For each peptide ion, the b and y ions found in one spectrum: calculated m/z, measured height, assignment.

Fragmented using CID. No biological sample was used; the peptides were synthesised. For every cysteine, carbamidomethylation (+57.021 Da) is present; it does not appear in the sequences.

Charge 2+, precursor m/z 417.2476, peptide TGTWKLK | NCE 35
  732.440[18] <y6>
  687.382[56] <b6>
  675.419[71] <y5>
  574.298[100] <b5>
  446.203[10] <b4>
  388.292[23] <y3>
  366.724[49] <y6++>
  344.195[2] <b6++>
  338.213[69] <y5++>
  287.689[8] <y4++>
  260.197[46] <y2>
  159.076[36] <b2>
  147.113[23] <y1>

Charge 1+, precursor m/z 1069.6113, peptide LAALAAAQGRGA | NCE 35
  980.564[27] <b11>
  956.527[5] <y11>
  923.542[100] <b10>
  885.490[8] <y10>
  814.453[8] <y9>
  767.441[6] <b9>
  710.420[9] <b8>
  701.369[4] <y8>
  630.332[8] <y7>
  582.361[12] <b7>
  559.295[8] <y6>
  511.324[17] <b6>
  488.258[5] <y5>
  440.287[6] <b5>
  369.250[1] <b4>
  360.199[2] <y4>

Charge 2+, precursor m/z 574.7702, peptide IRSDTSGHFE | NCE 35
  879.348[5] <y8>
  854.411[50] <b8>
  792.316[1] <y7>
  717.353[31] <b7>
  677.289[14] <y6>
  660.331[5] <b6>
  518.228[5] <y9++>
  501.244[83] <b9++>
  489.209[5] <y4>
  472.251[19] <b4>
  432.188[7] <y3>
  427.709[100] <b8++>
  396.662[2] <y7++>
  295.129[25] <y2>
  288.624[1] <y5++>
  270.192[2] <b2>

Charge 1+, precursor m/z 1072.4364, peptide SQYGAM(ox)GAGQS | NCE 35
  967.394[100] <b10>
  857.346[78] <y9>
  839.335[19] <b9>
  782.314[31] <b8>
  711.277[3] <b7>
  694.282[22] <y8>
  654.255[13] <b6>
  637.261[12] <y7>
  566.224[14] <y6>
  419.188[2] <y5>

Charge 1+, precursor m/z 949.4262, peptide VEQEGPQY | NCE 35
  850.358[3] <y7>
  768.352[100] <b7>
  721.315[80] <y6>
  640.294[5] <b6>
  593.257[34] <y5>
  543.241[18] <b5>
  486.219[5] <b4>
  464.214[69] <y4>
  407.193[84] <y3>
  357.177[2] <b3>
  310.140[2] <y2>

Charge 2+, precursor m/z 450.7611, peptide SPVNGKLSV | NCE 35
  783.436[27] <b8>
  716.430[32] <y7>
  696.404[17] <b7>
  617.362[59] <y6>
  583.320[5] <b6>
  503.319[27] <y5>
  407.245[73] <y8++>
  398.203[32] <b4>
  392.222[100] <b8++>
  358.719[29] <y7++>
  348.706[5] <b7++>
  318.202[2] <y3>
  309.184[2] <y6++>
  284.160[20] <b3>
  205.118[12] <y2>
  185.092[20] <b2>

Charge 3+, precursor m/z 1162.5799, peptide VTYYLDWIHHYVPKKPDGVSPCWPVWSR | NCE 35
  1995.027[1] <y17>
  1944.017[5] <b15>
  1895.958[7] <y16>
  1815.922[6] <b14>
  1670.811[5] <y14>
  1656.310[2] <b27++>
  1643.308[9] <y26++>
  1612.794[3] <b26++>
  1590.774[88] <b12>
  1561.776[6] <y25++>
  1542.716[94] <y13>
  1519.755[3] <b25++>
  1491.706[23] <b11>
  1480.245[12] <y24++>
  1470.221[2] <b24++>
  1445.663[4] <y12>
  1423.703[23] <y23++>
  1421.694[11] <b23++>
  1366.189[34] <y22++>
  1330.636[66] <y11>
  1328.642[13] <b10>
  1273.615[17] <y10>
  1248.639[2] <b21++>
  1216.608[39] <y20++>
  1200.113[3] <b20++>
  1191.583[20] <b9>
  1174.546[22] <y9>
  1148.078[13] <y19++>
  1087.514[32] <y8>
  1079.549[34] <y18++>
  1078.552[63] <b17++>
  1054.524[6] <b8>
  998.017[24] <y17++>
  990.461[3] <y7>
  972.512[49] <b15++>
  948.483[100] <y16++>
  941.440[8] <b7>
  908.464[6] <b14++>
  899.956[3] <y15++>
  835.909[32] <y14++>
  830.431[5] <y6>
  771.862[10] <y13++>
  755.361[5] <b6>
  746.356[3] <b11++>
  723.335[3] <y12++>
  664.825[3] <b10++>
  644.352[12] <y5>
  640.334[1] <b5>
  587.777[2] <y9++>
  527.250[1] <b4>
  448.230[2] <y3>

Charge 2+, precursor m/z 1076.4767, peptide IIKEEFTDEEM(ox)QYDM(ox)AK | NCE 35
  1797.683[33] <y14>
  1787.768[33] <b14>
  1672.741[22] <b13>
  1668.640[33] <y13>
  1539.598[33] <y12>
  1509.678[11] <b12>
  1392.529[56] <y11>
  1381.619[22] <b11>
  1291.482[33] <y10>
  1234.584[22] <b10>
  1176.455[78] <y9>
  1105.541[22] <b9>
  1047.412[33] <y8>
  976.499[67] <b8>
  963.393[100] <y15++>
  918.370[44] <y7>
  899.345[11] <y14++>
  861.472[22] <b7>
  771.334[22] <y6>
  760.424[44] <b6>
  643.276[11] <y5>
  617.796[22] <b10++>
  613.356[22] <b5>
  484.313[22] <b4>
  480.212[22] <y4>
  365.185[22] <y3>

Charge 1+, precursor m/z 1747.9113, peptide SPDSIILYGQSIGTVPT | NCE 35
  1531.800[100] <b15>
  1432.732[10] <b14>
  1331.684[10] <b13>
  1274.663[14] <b12>
  1161.579[6] <b11>
  1074.547[14] <b10>
  946.488[2] <b9>
  889.467[10] <b8>
  802.430[4] <y8>
  726.403[4] <b7>